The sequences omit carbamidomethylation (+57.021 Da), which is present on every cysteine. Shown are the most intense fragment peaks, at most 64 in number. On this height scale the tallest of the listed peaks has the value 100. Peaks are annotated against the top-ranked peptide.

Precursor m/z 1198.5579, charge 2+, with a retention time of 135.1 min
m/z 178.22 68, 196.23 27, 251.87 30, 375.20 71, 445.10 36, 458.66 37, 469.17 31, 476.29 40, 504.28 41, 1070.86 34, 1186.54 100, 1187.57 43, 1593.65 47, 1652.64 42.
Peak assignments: 375.20 y3, 476.29 a5, 504.28 b5, 1186.54 y10, 1593.65 y13
Sequences that fit:
  GVIYALWDYEPQNDDELPMK 0.60

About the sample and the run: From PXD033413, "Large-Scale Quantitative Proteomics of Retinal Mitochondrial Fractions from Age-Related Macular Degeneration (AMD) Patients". The sample under study is from Homo sapiens. The protease here was trypsin. Spectra were acquired on Orbitrap Fusion Lumos.